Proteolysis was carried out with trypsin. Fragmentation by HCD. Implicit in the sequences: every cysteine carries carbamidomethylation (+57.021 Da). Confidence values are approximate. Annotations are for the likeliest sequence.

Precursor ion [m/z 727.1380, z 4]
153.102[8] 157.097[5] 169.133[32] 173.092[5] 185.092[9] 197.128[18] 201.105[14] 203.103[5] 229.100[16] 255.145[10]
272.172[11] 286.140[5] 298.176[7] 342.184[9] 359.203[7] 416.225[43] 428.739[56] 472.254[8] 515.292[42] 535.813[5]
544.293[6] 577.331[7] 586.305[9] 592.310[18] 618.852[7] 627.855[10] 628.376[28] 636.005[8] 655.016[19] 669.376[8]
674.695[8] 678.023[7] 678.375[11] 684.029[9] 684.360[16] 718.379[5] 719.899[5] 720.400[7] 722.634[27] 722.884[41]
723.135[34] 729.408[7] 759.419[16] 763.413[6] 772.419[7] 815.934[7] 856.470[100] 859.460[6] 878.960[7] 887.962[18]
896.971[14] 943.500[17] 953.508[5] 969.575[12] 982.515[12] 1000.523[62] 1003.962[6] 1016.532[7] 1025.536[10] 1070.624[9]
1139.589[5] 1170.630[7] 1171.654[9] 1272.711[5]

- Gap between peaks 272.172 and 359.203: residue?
  The difference is 87.031, which corresponds to serine (S), residue mass 87.032.

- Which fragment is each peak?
  272.17: y2
359.20: y3
416.23: y4
515.29: y5
628.38: y6
759.42: y7
856.47: y8
428.74: y8^2
943.50: y9
472.25: y9^2
1000.52: y10
1170.63: y12
197.13: b2
298.18: b3
969.58: b9
1070.62: b10
535.81: b10^2
1272.71: b12
896.97: b18^2
953.51: b19^2
1025.54: b21^2
1139.59: b23^2
255.15: y2-NH3
982.52: y10-H2O
577.33: b11-H2O^2
627.86: b12-H2O^2
678.38: b13-H2O^2
772.42: b15-H2O^2
815.93: b16-H2O^2
887.96: b18-H2O^2
1016.53: b21-H2O^2
169.13: a2
722.63: parent-H2O^4
722.88: parent-NH3^4
157.10: int. VG
185.09: int. SP
201.11: int. PM-CO
203.10: int. TT
229.10: int. PM
342.18: int. PMI
723.14: parent-NH3^4 M+1

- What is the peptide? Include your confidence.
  {"PVTVTRTTITTTTTSSSGLGSPMIVGSPR": "99%"}

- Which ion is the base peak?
  For m/z 856.470, the assignment is y8: the last 8 residues (PMIVGSPR), charge 1+.

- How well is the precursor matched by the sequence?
  Theory gives m/z 727.1379; the error is then +0.1 ppm.